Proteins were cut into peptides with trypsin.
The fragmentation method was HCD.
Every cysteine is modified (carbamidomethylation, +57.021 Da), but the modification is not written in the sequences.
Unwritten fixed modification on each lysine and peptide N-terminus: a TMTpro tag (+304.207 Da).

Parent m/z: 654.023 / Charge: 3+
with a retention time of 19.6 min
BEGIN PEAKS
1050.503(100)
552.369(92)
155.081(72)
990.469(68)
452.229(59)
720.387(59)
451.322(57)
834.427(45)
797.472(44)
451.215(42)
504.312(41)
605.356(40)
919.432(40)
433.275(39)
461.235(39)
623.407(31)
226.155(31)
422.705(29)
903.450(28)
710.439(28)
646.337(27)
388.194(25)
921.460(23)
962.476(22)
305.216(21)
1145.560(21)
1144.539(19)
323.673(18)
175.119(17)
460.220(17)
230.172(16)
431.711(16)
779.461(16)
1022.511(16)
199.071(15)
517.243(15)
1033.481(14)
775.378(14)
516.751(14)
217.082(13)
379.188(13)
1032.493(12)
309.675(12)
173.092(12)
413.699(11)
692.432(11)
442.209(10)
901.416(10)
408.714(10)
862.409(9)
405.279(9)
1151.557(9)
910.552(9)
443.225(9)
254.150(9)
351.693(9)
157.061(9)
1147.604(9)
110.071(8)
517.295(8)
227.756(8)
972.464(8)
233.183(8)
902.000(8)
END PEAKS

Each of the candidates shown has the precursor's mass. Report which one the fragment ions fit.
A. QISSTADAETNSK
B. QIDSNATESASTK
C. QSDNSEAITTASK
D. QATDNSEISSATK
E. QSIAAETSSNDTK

Answer: D, QATDNSEISSATK.

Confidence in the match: firm
Annotation: 155.08 is int(AT-H2O) | 173.09 is int(AT) | 199.07 is int(TD-H2O) | 217.08 is int(TD) | 305.22 is intact tag | 405.28 is a1 | 433.28 is b1 | 451.32 is y1 | 504.31 is b2 | 552.37 is y2 | 605.36 is b3 | 623.41 is y3 | 692.43 is y4-H2O | 710.44 is y4 | 720.39 is b4 | 779.46 is y5-H2O | 797.47 is y5 | 834.43 is b5 | 903.45 is b6-H2O | 910.55 is y6 | 921.46 is b6 | 1022.51 is a7 | 1032.49 is b7-H2O | 1033.48 is b7-NH3 | 1050.50 is b7